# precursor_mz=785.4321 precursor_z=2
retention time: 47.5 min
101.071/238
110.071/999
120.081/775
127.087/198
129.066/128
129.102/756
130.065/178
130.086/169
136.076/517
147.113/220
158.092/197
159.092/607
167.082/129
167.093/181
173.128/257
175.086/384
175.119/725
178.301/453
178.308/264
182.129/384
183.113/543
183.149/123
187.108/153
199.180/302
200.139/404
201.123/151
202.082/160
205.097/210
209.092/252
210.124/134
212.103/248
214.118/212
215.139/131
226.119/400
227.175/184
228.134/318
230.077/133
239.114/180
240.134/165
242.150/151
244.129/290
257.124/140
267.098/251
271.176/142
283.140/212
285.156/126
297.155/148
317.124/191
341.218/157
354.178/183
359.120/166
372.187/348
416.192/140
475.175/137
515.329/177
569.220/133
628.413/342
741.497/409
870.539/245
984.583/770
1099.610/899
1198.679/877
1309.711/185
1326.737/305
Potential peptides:
- DKQVDNEILNILR | 99%
Modifications: none; Monoisotopic mass: 1568.8522 Da; Backbone bonds with an ion: 9 of 12; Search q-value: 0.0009; Protein match: NADH dehydrogenase [ubiquinone] 1 beta subcomplex subunit 10 (O3P69_006029, A0AAW0U4H6); Stretches of unproven order: D1-K2, N10-L12
Assignments: 1099.610 -> y9, 1198.679 -> y10, 984.583 -> y8, 175.119 -> y1, 741.497 -> y6, 226.119 -> b2-H2O, 372.187 -> b3, 628.413 -> y5, 1326.737 -> y11, 244.129 -> b2, 870.539 -> y7, 101.071 -> Imm-Q, 158.092 -> y1-NH3, 1309.711 -> y11-NH3, 354.178 -> b3-H2O, 515.329 -> y4, 359.120 -> int DNE, 341.218 -> int ILN, 271.176 -> y2-NH3

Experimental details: The biological source of the sample is Scylla paramamosain. Proteins were subjected to digestion with trypsin. The mass spectrometer used was Orbitrap Fusion Lumos, with HCD as the fragmentation method.